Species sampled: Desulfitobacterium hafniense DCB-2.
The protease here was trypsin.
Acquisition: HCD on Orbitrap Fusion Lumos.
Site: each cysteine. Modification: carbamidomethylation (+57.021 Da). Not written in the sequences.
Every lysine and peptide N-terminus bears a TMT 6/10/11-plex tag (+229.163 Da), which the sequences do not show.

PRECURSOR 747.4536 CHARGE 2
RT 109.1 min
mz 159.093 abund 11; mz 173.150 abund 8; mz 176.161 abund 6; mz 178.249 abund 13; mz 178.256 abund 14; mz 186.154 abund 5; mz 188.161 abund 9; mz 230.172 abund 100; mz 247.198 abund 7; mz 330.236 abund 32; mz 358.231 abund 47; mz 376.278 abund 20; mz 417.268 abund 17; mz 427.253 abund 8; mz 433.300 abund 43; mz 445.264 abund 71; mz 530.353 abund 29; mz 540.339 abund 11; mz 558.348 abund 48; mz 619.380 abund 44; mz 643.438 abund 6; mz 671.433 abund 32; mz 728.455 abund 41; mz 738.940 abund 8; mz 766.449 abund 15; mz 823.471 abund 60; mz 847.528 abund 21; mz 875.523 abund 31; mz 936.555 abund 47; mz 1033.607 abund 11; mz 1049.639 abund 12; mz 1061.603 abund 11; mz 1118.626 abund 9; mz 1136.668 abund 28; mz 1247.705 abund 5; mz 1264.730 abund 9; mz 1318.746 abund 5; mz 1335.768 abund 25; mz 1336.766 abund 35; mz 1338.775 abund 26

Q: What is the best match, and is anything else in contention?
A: QSILGFWGK (99%)

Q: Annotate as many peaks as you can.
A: 376.278 [y1] | 433.300 [y2] | 619.380 [y3] | 766.449 [y4] | 823.471 [y5] | 936.555 [y6] | 1049.639 [y7] | 1136.668 [y8] | 358.231 [b1] | 445.264 [b2] | 558.348 [b3] | 671.433 [b4] | 728.455 [b5] | 875.523 [b6] | 1061.603 [b7] | 1118.626 [b8] | 427.253 [b2-18] | 540.339 [b3-18] | 330.236 [a1] | 417.268 [a2] | 530.353 [a3] | 643.438 [a4] | 847.528 [a6] | 1033.607 [a7] | 738.940 [precursor-17(2+)] | 159.093 [Imm-W] | 230.172 [cleaved tag]

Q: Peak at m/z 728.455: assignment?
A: The peak at m/z 728.455 is the ion b5, which here means the first 5 residues (QSILG), charge 1+.

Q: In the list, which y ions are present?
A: y1, y2, y3, y4, y5, y6, y7 and y8.

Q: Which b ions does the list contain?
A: b1, b2, b3, b4, b5, b6, b7 and b8.